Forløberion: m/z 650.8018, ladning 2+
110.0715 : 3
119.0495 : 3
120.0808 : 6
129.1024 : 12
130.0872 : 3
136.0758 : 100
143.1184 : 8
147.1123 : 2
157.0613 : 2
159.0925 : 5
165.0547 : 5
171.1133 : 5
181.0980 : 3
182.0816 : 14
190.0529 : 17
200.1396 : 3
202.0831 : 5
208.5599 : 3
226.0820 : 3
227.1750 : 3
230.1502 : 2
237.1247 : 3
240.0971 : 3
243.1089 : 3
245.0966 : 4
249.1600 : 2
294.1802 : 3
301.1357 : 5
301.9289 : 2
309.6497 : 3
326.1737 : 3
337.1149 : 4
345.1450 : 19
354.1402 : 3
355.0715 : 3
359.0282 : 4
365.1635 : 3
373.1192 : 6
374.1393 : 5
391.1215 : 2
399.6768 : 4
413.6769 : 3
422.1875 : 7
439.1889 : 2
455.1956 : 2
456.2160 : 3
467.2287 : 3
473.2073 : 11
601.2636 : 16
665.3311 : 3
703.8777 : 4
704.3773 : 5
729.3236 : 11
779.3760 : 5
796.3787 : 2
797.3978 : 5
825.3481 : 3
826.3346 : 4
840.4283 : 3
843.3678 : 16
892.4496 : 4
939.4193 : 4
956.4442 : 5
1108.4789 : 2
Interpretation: M[Oxidation]PEVQQNIYY
ID confidence: 98%
Mods: oxidation on M1
Molecular formula: C58H85N13O19S
Theoretical neutral mass: 1299.5805 Da
Intensity explained: 55%
Backbone bonds with an ion: 8 of 9
Specificity: one end was not made by the enzyme
Residues the ladder does not order: M1-P2
Ions assigned: 136.0758 immonium Y; 181.0980 b2-CH4SO; 182.0816 y1; 243.1089 internal-QN; 245.0966 b2; 326.1737 internal-PEV; 345.1450 y2; 374.1393 b3; 455.1956 b4-H2O; 473.2073 b4; 601.2636 b5; 665.3311 b6-CH4SO; 729.3236 b6; 826.3346 b7-NH3; 843.3678 b7; 892.4496 b8-CH4SO; 939.4193 b8-NH3; 956.4442 b8

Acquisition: Enzymatic digestion was performed using trypsin. Instrument used: Q Exactive. Fragmentation used: HCD.